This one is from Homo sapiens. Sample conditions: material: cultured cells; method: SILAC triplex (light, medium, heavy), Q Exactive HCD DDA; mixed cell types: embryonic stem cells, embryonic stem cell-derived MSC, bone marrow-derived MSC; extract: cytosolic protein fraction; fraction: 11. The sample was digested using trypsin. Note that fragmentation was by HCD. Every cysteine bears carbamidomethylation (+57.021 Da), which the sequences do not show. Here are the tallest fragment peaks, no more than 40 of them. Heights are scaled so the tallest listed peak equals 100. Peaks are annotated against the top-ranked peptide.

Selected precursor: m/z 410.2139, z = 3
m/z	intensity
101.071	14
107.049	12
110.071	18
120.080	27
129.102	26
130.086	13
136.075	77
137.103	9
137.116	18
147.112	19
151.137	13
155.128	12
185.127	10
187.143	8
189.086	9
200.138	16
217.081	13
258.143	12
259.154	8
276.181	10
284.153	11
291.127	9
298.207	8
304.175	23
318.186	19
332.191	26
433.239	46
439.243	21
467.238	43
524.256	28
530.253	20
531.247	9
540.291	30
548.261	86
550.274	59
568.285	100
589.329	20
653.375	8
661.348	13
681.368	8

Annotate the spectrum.
y1+ 147.11 | y3+ 332.19 | y4+ 433.24 | y5+ 548.26 | y6+ 661.35 | b2+ 304.18 | b3+ 467.24 | b4+ 568.29 | b5+ 681.37 | y1-H2O+ 129.10 | y1-NH3+ 130.09 | y2-NH3+ 258.14 | y5-H2O+ 530.25 | b4-H2O+ 550.27 | a2+ 276.18 | a3+ 439.24 | a4+ 540.29 | a5+ 653.38 | int. DT-CO 189.09 | int. DT 217.08 | immonium Q 101.07 | immonium F 120.08 | immonium Y 136.08

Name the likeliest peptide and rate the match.
RFYTIDTGQK 99%

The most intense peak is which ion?
m/z 568.285 is assigned as b4+, that is, the first 4 residues (RFYT), charge 1+.

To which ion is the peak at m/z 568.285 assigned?
Assignment for m/z 568.285: b4+, i.e. the first 4 residues (RFYT), charge 1+.